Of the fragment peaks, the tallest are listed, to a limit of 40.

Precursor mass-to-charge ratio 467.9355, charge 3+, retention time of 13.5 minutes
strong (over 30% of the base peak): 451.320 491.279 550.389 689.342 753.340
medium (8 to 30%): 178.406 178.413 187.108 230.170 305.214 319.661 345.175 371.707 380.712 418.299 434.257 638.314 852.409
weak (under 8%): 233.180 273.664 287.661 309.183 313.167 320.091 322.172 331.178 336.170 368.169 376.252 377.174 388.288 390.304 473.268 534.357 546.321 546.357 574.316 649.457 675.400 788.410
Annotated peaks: 451.320 (y_1 +K[+304.2071]) | 550.389 (y_2 +V) | 649.457 (y_3 +V) | 434.257 (b_1 +[+304.2071]-E) | 491.279 (b_2 +G) | 638.314 (b_3 +M[+15.9949]) | 753.340 (b_4 +D) | 852.409 (b_5 +V) | 473.268 (b_2-H2O) | 574.316 (b_3-CH4SO) | 689.342 (b_4-CH4SO) | 788.410 (b_5-CH4SO) | 320.091 (internal GM[+15.9949]D) | 305.214 (tag ion)
Peptide matches:
- [+304.2071]-EGM[+15.9949]DVVK[+304.2071] [0.99]
Intensity explained: 71%
Measured neutral mass: 1400.785 Da

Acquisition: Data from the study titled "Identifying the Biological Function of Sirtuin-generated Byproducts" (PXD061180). Sample from Homo sapiens. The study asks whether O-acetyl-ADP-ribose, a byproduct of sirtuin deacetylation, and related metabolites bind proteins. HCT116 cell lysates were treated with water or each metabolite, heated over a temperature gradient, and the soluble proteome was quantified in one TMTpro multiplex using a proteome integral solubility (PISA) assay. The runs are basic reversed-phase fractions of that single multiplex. Experimental condition: strain: HCT116; material: cell lysate; extract: soluble fraction after 48-58 °C heat gradient; multiplexed treatments: water control, O-acetyl-ADP-ribose, ADP-ribose, nicotinamide, NAD, AMP (1 mM each). The peptides come from proteins digested with trypsin. Fragmentation: HCD; instrument: Orbitrap Fusion Lumos.